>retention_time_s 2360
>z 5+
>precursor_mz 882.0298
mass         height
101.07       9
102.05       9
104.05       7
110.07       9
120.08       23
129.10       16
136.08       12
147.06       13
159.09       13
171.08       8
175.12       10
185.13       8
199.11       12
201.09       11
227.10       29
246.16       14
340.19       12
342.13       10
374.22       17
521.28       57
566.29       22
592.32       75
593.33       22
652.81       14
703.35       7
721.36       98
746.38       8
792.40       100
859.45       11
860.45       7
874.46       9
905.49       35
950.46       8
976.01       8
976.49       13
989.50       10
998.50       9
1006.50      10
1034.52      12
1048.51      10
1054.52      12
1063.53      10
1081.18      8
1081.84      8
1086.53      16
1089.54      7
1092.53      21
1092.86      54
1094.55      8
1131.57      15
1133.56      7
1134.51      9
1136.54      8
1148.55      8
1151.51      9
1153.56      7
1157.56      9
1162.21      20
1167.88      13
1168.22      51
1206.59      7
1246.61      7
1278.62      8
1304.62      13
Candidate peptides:
1) QMWKDYEGIC[Propionamide]PIIHITNAQNQKYWQDPELAEAFQAR	long shot, 30%
Annotation: 175.12 [y1]; 246.16 [y2]; 374.22 [y3]; 521.28 [y4]; 592.32 [y5]; 721.36 [y6]; 792.40 [y7]; 905.49 [y8]; 1034.52 [y9]; 1131.57 [y10]; 566.29 [y10++]; 1246.61 [y11]; 1151.51 [b9]; 1092.53 [b26+++]; 1167.88 [b28+++]; 703.35 [y6-H2O]; 1048.51 [b17-H2O++]; 1148.55 [b19-NH3++]; 101.07 [a1]; 185.13 [internal LA]; 199.11 [internal PE-CO]; 201.09 [internal AE]; 227.10 [internal PE]; 340.19 [internal PEL]; 342.13 [internal DPE]; 102.05 [immonium E]; 104.05 [immonium M]; 110.07 [immonium H]; 120.08 [immonium F]; 136.08 [immonium Y]; 159.09 [immonium W]; 1092.86 [b26+++ 13C]; 1168.22 [b28+++ 13C]

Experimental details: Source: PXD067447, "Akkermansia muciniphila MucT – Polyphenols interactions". Organism(s): Akkermansia muciniphila ATCC BAA-835. Recorded for this sample: strain: MucT (ATCC BAA-835); material: cells; medium: basal medium; treatment: vehicle control; time: 21 h. Enzymatic digestion was performed using trypsin. Mass spectrometer: Orbitrap Exploris 480. Fragmentation method: HCD.